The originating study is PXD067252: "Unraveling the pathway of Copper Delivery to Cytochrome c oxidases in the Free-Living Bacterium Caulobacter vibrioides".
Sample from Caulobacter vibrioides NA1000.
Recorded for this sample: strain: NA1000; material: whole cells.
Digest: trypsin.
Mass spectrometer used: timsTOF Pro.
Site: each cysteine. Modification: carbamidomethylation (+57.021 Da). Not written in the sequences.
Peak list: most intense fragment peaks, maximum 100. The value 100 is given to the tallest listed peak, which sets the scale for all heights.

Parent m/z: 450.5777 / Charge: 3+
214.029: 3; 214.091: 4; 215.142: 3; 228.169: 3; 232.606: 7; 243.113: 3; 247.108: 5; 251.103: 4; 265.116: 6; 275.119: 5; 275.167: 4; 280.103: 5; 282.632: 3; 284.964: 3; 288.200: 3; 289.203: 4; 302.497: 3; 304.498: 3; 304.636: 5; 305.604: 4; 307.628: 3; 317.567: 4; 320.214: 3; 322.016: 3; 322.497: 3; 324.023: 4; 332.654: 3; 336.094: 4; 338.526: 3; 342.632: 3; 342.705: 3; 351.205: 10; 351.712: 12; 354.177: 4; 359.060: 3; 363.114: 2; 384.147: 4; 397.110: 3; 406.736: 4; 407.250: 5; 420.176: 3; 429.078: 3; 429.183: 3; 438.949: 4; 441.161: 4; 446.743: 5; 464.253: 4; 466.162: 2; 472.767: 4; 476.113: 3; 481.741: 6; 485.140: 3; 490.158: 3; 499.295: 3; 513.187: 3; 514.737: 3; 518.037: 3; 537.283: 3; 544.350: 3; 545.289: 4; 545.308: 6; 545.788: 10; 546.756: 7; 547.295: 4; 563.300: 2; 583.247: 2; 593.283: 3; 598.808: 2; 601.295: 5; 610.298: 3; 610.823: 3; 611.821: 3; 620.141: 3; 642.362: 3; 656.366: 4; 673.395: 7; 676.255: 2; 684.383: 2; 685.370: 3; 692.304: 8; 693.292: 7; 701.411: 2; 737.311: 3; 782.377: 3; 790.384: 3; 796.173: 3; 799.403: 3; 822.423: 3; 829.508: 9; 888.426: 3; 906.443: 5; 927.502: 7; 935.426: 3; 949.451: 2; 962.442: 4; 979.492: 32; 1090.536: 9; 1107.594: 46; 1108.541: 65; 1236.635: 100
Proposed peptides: {"IEYDREQLRK": "near certain, 99%"}
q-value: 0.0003
Protein: Outer membrane protein assembly factor BamA (bamA, A0A0H3C9L0)
Organism: Caulobacter vibrioides
Measured neutral mass: 1348.711 Da
Order not shown by the fragments: Q7-K10
What each peak is: a2+ at 215.142, y6-NH3++ at 406.736, y7-NH3++ at 464.253, y7++ at 472.767, y4+ at 544.350, y8-H2O++ at 545.289, y8-NH3++ at 545.788, y9-NH3++ at 610.298, y5-NH3+ at 656.366, y5+ at 673.395, y6+ at 829.508, y7-NH3+ at 927.502, y8+ at 1107.594, y9+ at 1236.635